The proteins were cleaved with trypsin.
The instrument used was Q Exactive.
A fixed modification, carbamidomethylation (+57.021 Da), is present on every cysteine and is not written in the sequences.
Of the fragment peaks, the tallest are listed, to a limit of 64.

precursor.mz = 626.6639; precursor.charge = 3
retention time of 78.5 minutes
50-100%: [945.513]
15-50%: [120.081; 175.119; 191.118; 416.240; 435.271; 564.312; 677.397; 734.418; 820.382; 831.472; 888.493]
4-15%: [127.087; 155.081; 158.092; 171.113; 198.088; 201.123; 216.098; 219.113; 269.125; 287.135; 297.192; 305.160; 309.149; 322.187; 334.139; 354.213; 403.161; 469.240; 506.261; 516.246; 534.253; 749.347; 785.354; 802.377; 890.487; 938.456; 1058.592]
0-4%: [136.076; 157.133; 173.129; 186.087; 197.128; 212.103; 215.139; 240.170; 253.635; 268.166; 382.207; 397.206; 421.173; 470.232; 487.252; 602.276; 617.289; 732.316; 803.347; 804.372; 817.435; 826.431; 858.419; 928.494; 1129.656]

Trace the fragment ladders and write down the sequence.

Precursor neutral mass is 1876.970 Da (m/z 626.6639, charge state 3+).

Beginning at water plus a proton (19.018), read the y ions from the C-terminus:
y1 175.119: +156.101 = R
y2 322.187: +147.068 = F
y3 435.271: +113.084 = L/I
y4 564.312: +129.041 = E
y5 677.397: +113.085 = L/I
y6 734.418: +57.021 = G
y7 831.472: +97.054 = P
y8 888.493: +57.021 = G
y9 945.513: +57.020 = G
y10 1058.592: +113.079 = L/I
Going from the last y ion to the whole peptide (MH+): 819.39 = an unresolved gap

With a proton (1.007) as the starting point, the b ladder from the N-terminus reads:
b2 219.113: +218.106 = a mass that would fit A + F
b3 334.139: +115.026 = D
b4 421.173: +87.034 = S
b5 534.253: +113.080 = L/I
b7 749.347: +215.094 = a mass that would fit N + T, or Q + S
b8 820.382: +71.035 = A

Putting the steps together: (218.106 Da)DSL(215.094 Da)ALGGPGLELFR. This is not a full sequence. Any L could be I.

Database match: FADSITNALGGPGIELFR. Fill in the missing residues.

FA accounts for the 218.106 gap (calc. 218.106).
TN accounts for the 215.094 gap (calc. 215.091).
The peptide's calculated mass is 1876.968 Da.

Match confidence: 0.99
Peak labels:
y(1)+ 175.119
y(2)+ 322.187
y(3)+ 435.271
y(4)+ 564.312
y(5)+ 677.397
y(6)+ 734.418
y(7)+ 831.472
y(7)++ 416.240
y(8)+ 888.493
y(9)+ 945.513
y(10)+ 1058.592
b(2)+ 219.113
b(3)+ 334.139
b(4)+ 421.173
b(5)+ 534.253
b(7)+ 749.347
b(8)+ 820.382
y(1)-NH3+ 158.092
y(2)-NH3+ 305.160
y(9)-NH3+ 928.494
b(4)-H2O+ 403.161
b(5)-H2O+ 516.246
b(6)-H2O+ 617.289
b(7)-NH3+ 732.316
b(8)-H2O+ 802.377
a(2)+ 191.118
a(5)+ 506.261
internal GP-CO 127.087
internal GP 155.081
internal LG 171.113
internal SI-CO 173.129
internal NA 186.087
internal IT-H2O 197.128
internal TN-H2O 198.088
internal SI 201.123
internal GGP 212.103
internal IT 215.139
internal TN 216.098
internal PGI 268.166
internal GGPG 269.125
internal TNA 287.135
internal PGIE 397.206
imm F 120.081